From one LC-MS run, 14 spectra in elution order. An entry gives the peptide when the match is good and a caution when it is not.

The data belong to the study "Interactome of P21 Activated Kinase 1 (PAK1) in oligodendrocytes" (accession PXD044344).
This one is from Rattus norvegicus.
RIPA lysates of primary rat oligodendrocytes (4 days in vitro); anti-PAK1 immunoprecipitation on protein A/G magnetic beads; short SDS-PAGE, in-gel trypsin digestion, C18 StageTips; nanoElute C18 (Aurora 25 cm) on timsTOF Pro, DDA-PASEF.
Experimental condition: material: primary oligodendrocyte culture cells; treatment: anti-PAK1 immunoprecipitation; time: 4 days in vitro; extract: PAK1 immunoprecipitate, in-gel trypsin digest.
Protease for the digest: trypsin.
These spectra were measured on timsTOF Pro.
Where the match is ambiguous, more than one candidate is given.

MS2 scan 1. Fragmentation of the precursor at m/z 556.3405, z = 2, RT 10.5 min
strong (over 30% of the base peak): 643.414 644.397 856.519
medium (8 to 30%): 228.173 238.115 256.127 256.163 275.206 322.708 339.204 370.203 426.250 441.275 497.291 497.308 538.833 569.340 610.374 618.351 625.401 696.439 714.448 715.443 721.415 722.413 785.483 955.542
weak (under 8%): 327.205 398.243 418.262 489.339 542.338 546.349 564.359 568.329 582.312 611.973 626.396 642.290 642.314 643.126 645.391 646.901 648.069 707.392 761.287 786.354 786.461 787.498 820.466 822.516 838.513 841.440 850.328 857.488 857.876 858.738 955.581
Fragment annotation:
228.173  a2
256.127  internal-PGT
256.163  b2
275.206  y2
327.205  b3
398.243  b4
489.339  y4
497.308  internal-PGTLK
546.349  y5
625.401  y6-18
626.396  y6-17
643.414  y6
696.439  y7-18
714.448  y7
785.483  y8
820.466  b9-17
838.513  y9-18
856.519  y9
955.581  y10
Leading candidate: K(+27.99)VAAAPGTLKK, 0.90
Theoretical neutral mass: 1110.6761 Da; Precursor error: -8.7 ppm

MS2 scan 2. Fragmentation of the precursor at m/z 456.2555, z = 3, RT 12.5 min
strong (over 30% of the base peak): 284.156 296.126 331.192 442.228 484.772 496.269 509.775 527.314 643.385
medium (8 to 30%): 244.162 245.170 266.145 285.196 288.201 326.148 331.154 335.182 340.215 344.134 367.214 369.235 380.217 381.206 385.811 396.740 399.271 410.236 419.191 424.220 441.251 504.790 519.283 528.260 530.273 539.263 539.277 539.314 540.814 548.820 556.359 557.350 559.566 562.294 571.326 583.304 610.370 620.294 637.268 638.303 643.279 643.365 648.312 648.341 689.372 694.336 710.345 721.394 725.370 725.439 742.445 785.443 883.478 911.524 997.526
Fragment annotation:
244.162  y2
266.145  internal-PVS-18
284.156  internal-PVS
331.192  y3
381.206  b3-18
442.228  internal-KPSE
484.772  y9(2+)
496.269  b4
509.775  b9-18(2+)
527.314  y5
539.277  internal-PSEKP
548.820  y10(2+)
562.294  b10(2+)
583.304  b5
694.336  b6-18
Leading candidate: (+27.99)-EIKPSEKPVSPK, 0.45 or EIK(+27.99)PSEKPVSPK, 0.15

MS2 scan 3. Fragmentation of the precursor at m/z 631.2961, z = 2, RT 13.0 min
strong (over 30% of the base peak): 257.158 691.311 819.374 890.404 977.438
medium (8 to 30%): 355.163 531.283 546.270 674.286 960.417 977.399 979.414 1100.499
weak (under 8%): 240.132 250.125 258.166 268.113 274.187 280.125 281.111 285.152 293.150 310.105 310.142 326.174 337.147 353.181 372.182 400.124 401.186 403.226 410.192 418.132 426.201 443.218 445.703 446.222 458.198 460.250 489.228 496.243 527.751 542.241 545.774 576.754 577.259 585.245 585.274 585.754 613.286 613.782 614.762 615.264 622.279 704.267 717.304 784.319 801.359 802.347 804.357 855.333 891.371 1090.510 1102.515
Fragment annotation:
257.158  a2
274.187  y2
285.152  b2
355.163  b3-17
372.182  b3
400.124  internal-C(+57.02)QE-18
401.186  y6-18(2+)
403.226  y3
410.192  y6(2+)
418.132  internal-C(+57.02)QE
426.201  b4-17
443.218  b4
445.703  y7(2+)
489.228  y8(2+)
531.283  y4
545.774  y9(2+)
622.279  p-18(2+)
674.286  y5-17
691.311  y5
801.359  y6-18
802.347  y6-17
819.374  y6
890.404  y7
960.417  y8-17
977.438  y8
1090.510  y9
Leading candidate: (+57.02)-NLSAQC(+57.02)QEVR, 0.85
Theoretical neutral mass: 1260.5881 Da; Precursor error: -8.3 ppm; Taxon: Rattus norvegicus

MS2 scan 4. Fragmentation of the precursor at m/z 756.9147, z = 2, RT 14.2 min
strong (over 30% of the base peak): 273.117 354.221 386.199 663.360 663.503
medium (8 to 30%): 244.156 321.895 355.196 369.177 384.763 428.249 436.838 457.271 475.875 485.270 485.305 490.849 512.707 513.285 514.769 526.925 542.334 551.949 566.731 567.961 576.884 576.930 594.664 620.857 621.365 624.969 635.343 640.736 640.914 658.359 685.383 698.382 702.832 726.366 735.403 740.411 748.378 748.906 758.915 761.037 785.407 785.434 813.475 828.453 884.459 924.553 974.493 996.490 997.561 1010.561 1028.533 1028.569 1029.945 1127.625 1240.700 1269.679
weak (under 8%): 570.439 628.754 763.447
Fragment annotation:
273.117  b2
355.196  y3-17
369.177  b3-17
386.199  b3
428.249  internal-QLVS
457.271  a4
485.270  b4
485.305  y4
514.769  b9(2+)
620.857  y11(2+)
635.343  b11(2+)
685.383  y6
813.475  y7
828.453  b7
1010.561  y9-18
1028.533  b9
1028.569  y9
1127.625  y10
1240.700  y11
1269.679  b11
Leading candidate: (+57.02)-SQLVSQKEAIQPK, 0.55

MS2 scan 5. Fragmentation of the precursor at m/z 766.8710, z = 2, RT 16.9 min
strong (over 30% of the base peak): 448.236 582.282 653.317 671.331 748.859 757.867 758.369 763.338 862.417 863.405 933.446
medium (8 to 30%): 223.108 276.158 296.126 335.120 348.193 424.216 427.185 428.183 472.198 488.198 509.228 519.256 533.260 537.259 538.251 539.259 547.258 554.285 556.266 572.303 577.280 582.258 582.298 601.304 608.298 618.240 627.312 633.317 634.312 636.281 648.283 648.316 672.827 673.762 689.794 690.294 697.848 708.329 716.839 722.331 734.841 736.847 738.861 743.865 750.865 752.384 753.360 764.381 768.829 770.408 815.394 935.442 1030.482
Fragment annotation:
276.158  y2
448.236  y4
472.198  b5
577.280  y5
582.282  b6-18
648.316  y6
653.317  b7-18
671.331  b7
752.384  b8-18
753.360  b8-17
757.867  p-18(2+)
758.369  p-17(2+)
763.338  y7
770.408  b8
862.417  y8
933.446  y9
Leading candidate: GE(-18.01)TTTKAVDAETAEK, 0.10 or GET(-18.01)TTKAVDAETAEK, 0.05 or GETT(-18.01)TKAVDAETAEK, 0.05 or GETTT(-18.01)KAVDAETAEK, 0.05

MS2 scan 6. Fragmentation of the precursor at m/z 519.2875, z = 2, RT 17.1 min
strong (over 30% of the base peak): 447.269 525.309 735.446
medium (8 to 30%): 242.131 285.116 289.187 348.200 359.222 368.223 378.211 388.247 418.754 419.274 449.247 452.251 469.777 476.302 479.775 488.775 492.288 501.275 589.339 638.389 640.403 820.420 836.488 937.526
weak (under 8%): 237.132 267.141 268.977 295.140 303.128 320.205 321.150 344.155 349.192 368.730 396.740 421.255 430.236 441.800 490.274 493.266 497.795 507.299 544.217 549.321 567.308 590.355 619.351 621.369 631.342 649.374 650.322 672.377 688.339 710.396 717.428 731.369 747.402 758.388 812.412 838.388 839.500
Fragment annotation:
285.116  b3-18
289.187  y3
303.128  b3
348.200  internal-PLH
368.223  y7(2+)
388.247  y4
418.754  y8(2+)
421.255  internal-LHVA
447.269  internal-PLHV
449.247  internal-TPLH
525.309  y5
589.339  internal-PLHVAA
621.369  y6-17
638.389  y6
650.322  b6
731.369  b7-18
735.446  y7
820.420  b8
836.488  y8
937.526  y9
Leading candidate: (+43.01)-GTTPLHVAAK, 0.85
Theoretical neutral mass: 1036.5665 Da; Precursor error: -5.9 ppm; Taxon: Rattus norvegicus

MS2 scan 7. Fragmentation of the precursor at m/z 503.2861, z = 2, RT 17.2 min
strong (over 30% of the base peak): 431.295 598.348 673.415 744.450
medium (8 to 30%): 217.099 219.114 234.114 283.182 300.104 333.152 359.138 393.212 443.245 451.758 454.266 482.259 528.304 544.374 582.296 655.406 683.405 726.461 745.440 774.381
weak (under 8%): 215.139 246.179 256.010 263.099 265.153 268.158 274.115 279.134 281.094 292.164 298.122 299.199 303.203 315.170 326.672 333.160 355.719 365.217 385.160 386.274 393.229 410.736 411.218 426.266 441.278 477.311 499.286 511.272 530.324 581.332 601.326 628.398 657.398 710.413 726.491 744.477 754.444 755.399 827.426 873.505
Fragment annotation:
246.179  y2
333.152  b3
431.295  y3
544.374  y4
655.406  y5-18
673.415  y5
744.450  y6
873.505  y7-18
Leading candidate: NFAELK(+57.02)VK, 0.65 or NFAELKVK(+57.02), 0.05

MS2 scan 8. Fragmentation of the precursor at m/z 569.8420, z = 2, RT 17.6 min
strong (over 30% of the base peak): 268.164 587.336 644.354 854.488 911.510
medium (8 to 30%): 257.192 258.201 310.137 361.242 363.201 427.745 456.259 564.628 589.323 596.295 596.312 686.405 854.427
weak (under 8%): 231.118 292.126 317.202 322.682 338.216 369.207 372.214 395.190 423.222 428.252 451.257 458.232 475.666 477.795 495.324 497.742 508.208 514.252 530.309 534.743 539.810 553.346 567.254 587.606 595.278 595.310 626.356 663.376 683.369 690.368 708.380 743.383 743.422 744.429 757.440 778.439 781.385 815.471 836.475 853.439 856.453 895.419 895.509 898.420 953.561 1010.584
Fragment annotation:
257.192  a2
268.164  b2-17
361.242  y3
427.745  y8(2+)
587.336  y5
686.405  y6
757.440  y7
778.439  b7
836.475  y8-18
854.488  y8
953.561  y9
Leading candidate: (+57.02)-KVPAVPETLK, 0.45 or KVPAVPE(+57.02)TLK, 0.10

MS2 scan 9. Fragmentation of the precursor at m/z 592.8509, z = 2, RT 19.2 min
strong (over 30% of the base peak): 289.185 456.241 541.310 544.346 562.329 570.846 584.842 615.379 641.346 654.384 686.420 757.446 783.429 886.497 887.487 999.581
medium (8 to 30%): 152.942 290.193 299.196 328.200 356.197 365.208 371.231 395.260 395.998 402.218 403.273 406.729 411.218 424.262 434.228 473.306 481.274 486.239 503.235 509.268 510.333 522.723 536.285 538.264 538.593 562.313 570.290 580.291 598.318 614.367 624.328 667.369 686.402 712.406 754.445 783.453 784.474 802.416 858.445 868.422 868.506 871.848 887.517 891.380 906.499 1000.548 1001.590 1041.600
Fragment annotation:
289.185  y3
411.218  b3-17
473.306  y5
481.274  b4-18
544.346  y6
615.379  y7
624.328  b6-17
686.420  y8
712.406  b7
757.446  y9
783.429  b8
886.497  y10
999.581  y11
Leading candidate: (+57.02)-KLEAAAAALAAK, 0.80 or K(+57.02)LEAAAAALAAK, 0.05

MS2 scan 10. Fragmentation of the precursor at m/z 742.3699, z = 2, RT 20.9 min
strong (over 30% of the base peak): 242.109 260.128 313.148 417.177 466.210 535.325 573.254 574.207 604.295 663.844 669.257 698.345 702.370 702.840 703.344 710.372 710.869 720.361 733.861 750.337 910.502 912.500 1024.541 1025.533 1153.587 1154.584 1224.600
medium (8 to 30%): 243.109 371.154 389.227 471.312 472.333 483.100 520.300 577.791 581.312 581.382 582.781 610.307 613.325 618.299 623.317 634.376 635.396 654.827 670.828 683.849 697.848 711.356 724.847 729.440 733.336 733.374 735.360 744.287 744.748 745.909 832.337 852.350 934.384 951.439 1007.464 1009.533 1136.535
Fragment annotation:
242.109  b2-18
313.148  b3-18
535.325  y4
654.827  y11-17(2+)
710.372  p-64(2+)
733.374  p-18(2+)
733.861  p-17(2+)
832.337  b7-18
910.502  y7
1024.541  y8
1153.587  y9
1154.584  y9 M+1
Leading candidate: (+57.02)-TTAENEFVM(+15.99)LKK, 0.35

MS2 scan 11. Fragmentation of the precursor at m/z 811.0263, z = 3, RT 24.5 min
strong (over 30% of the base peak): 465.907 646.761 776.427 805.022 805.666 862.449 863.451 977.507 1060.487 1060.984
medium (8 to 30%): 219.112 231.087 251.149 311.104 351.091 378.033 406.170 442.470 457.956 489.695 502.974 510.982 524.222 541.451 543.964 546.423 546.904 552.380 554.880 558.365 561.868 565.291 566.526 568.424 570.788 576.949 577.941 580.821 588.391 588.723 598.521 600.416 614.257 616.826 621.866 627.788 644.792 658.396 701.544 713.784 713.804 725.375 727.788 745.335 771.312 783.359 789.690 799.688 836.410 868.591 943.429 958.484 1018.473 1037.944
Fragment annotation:
311.104  b2
524.222  b9(2+)
627.788  y11(2+)
727.788  b12(2+)
805.022  p-17(3+)
862.449  y8
863.451  y8 M+1
943.429  y17(2+)
958.484  y9-18
1060.487  y19(2+)
1060.984  y19(2+) M+1
Leading candidate: YM(+15.99)SFTDKSAEDYNSSNTLNVK isolated at M+1, 0.40

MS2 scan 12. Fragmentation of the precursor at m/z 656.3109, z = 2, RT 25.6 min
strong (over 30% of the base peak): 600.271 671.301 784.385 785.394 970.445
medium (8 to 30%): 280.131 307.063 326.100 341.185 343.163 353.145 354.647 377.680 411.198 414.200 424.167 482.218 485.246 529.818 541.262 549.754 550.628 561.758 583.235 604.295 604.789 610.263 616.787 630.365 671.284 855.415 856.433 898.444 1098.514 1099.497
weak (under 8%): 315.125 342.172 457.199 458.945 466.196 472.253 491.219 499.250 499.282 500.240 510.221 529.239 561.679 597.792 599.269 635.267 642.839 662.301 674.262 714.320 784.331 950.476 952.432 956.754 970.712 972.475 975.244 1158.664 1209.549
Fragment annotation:
315.125  internal-QDA
342.172  b3
414.200  y3
457.199  b4
485.246  y4
510.221  b5-18
549.754  y10(2+)
583.235  y5-17
600.271  y5
671.301  y6
784.385  y7
855.415  y8
952.432  y9-18
970.445  y9
1098.514  y10
Leading candidate: NVQDAIADAE(-18.01)QR, 0.85
Theoretical neutral mass: 1310.6215 Da; Precursor error: -10.9 ppm; Taxon: Homo sapiens

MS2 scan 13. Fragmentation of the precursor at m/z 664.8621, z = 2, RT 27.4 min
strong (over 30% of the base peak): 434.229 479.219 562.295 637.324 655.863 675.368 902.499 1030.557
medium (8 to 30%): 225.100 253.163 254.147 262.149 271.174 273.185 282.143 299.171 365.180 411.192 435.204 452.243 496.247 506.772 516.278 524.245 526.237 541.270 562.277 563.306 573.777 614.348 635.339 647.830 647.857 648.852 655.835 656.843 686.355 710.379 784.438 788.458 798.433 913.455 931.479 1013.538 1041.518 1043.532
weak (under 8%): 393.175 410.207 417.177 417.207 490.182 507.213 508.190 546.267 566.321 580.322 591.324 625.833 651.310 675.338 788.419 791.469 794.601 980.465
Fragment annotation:
262.149  y2
271.174  a2
282.143  b2-17
299.171  b2
417.207  y4-17
434.229  y4
506.772  y9-18(2+)
524.245  b4-17
541.270  b4
562.295  y5
637.324  b5-17
655.863  p-18(2+)
675.368  y6
788.458  y7
902.499  y8
1013.538  y9-17
1030.557  y9
Leading candidate: (+57.02)-QLQNIIQATSR, 0.55

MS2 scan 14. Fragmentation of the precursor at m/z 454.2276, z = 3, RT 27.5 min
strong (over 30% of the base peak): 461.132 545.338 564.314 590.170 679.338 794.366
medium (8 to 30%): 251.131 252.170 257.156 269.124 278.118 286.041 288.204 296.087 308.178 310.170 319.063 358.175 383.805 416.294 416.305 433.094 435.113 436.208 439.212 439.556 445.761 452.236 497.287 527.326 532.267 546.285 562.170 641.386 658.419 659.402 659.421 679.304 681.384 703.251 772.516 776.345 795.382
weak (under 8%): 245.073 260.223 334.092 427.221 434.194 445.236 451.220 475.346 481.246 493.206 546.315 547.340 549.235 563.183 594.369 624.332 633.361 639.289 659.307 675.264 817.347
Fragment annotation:
288.204  y2
416.294  y3
461.132  b4
527.326  y4-18
545.338  y4
590.170  b5
641.386  y5-17
658.419  y5
675.264  a6
703.251  b6
Leading candidate: M(+15.99)SD(-18.01)EEILEKLR, 0.30 or M(+15.99)SDE(-18.01)EILEKLR, 0.20 or M(+15.99)S(-18.01)DEEILEKLR, 0.20 or M(+15.99)SDEE(-18.01)ILEKLR, 0.20
Taxon: Rattus norvegicus